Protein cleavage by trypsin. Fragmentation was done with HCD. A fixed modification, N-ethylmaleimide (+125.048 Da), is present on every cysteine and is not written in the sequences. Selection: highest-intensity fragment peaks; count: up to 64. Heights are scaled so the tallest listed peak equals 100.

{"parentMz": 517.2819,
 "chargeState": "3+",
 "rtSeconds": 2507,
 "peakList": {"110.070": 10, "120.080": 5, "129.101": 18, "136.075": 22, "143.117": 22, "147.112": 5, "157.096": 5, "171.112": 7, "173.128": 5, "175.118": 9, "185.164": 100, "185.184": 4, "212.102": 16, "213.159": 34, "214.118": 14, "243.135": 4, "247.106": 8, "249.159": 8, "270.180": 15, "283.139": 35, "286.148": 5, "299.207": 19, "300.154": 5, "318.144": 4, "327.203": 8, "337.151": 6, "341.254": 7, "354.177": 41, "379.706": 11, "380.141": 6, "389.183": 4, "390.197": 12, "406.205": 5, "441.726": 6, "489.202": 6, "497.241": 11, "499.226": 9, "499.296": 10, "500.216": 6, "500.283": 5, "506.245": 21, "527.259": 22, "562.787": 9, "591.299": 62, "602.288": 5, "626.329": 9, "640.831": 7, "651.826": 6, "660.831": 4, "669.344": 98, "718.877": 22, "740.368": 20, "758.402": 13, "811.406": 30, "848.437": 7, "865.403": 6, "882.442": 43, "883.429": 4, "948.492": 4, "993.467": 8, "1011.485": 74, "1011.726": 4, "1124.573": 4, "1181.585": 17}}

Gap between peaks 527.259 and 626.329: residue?
The separation is 99.070, consistent with valine (V) at residue mass 99.068.

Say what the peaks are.
y1 at 147.112, y3 at 390.197, y4 at 527.259, y5 at 626.329, y6 at 740.368, y7 at 811.406, y7^2+ at 406.205, y8 at 882.442, y8^2+ at 441.726, y9 at 1011.485, y9^2+ at 506.245, y10 at 1124.573, y10^2+ at 562.787, y11 at 1181.585, y11^2+ at 591.299, y12^2+ at 640.831, y13^2+ at 669.344, y14^2+ at 718.877, b2 at 213.159, b3 at 270.180, y1-H2O at 129.101, y9-H2O at 993.467, y9-H2O^2+ at 497.241, y13-NH3^2+ at 660.831, a2 at 185.164, internal GI-CO at 143.117, internal VG at 157.096, internal GI at 171.112, internal NV at 214.118, internal IE at 243.135, internal GIE at 300.154, internal GVGI at 327.203, immonium H at 110.070

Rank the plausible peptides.
1. LVGVGIEAANVHNEK (0.99)

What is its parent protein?
BY PROTMAP: gi|472587421|gb|EMS24920.1| DNA helicase [Rhodosporidium toruloides NP11] gi|647401353|emb|CDR47527.1| RHTO0S14e04874g1_1 [Rhodosporidium toruloides] (FGENESH: predicted gene_2.698, A0A0K3C9X3, Rhodotorula toruloides), residues 236 to 250.

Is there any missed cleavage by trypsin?
None present.

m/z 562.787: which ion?
That's y10^2+ at m/z 562.787, in other words the last 10 residues (IEAANVHNEK), charge 2+.